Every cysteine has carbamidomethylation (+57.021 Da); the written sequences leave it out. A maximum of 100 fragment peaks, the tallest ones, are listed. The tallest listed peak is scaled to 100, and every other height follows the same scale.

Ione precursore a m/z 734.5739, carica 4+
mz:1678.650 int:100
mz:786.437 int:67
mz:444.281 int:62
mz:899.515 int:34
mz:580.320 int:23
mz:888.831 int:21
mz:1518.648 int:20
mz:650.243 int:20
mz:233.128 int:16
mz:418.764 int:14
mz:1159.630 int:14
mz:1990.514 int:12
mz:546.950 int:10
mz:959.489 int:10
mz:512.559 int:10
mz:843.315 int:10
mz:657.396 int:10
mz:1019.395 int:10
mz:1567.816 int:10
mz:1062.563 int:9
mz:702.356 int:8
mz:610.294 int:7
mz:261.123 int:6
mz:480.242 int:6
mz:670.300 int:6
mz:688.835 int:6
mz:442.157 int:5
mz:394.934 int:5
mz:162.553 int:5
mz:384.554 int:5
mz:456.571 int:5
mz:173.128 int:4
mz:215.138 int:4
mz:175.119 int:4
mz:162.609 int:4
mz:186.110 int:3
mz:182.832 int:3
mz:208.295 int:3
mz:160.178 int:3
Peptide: KKQGSIDSDMEDS(ph)DCPYIENVPSIK (prob. 85%)
Modifications: phosphorylation on S13 | Chemical formula: C119H192N31O49PS2 | Error: +0.0 ppm | Cleavages seen: 8 of 24 | Source protein: Anion exchange protein (LOC113091266, A0A6P6NUI1) | Position in protein: 683-707 | Observed mass: 2934.266 Da | Residues whose order the peaks leave open: K1-D9, M10-E11, D12-C15, N20-V21, P22-K25
Fragment ions: 233.128 internal PY-CO; 261.123 internal PY; 444.281 y4; 480.242 b9^2; 580.320 y10^2; 610.294 b11^2; 657.396 y6; 786.437 y7; 888.831 b15^2; 899.515 y8; 959.489 b9; 1062.563 y9; 1159.630 y10; 1518.648 b14-H3PO4; 1678.650 b15-H3PO4

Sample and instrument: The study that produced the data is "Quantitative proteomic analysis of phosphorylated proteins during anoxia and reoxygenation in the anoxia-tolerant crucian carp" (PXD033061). The sample was taken from Carassius carassius. Peptides were produced with trypsin as the protease. The instrument was Q Exactive.